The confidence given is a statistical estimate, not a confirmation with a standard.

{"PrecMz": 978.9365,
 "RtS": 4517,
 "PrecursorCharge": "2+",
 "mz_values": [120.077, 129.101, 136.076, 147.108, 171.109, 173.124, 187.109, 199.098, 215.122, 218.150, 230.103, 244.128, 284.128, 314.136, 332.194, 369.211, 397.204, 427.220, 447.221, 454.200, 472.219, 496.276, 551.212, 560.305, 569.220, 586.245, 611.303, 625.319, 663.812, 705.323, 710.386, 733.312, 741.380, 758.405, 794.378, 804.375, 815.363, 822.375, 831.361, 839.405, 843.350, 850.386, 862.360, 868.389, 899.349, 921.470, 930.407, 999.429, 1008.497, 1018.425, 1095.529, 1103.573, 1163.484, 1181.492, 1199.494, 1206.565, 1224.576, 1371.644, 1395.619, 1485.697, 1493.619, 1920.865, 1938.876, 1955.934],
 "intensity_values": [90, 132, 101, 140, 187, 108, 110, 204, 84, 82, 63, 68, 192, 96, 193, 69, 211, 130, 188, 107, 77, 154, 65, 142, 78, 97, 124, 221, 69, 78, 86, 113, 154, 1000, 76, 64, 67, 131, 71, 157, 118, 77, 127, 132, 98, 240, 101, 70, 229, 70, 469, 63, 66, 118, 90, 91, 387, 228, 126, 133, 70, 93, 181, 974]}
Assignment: PTDGTNFESSYPTLDNAK (confidence 0.90)
PTMs: none
Theoretical neutral mass: 1955.8749 Da
Neutral mass: 1955.858 Da
Peak labels:
ion	m/z
y2	218.150
y3	332.194
y4	447.221
y5	560.305
y7	758.405
y8	921.470
y9	1008.497
y10	1095.529
y11	1224.576
y12	1371.644
y13	1485.697
y15++	822.375
y17++	930.407
b3	314.136
b6	586.245
b7	733.312
b8	862.360
b11	1199.494
y1-H2O	129.101
y7-NH3	741.380
y11-H2O	1206.565
b5-H2O	454.200
b6-NH3	569.220
b10-H2O	1018.425
b11-H2O	1181.492
a7	705.323
PTLD internal	427.220
immonium Y	136.076

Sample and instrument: Proteolysis was carried out with trypsin.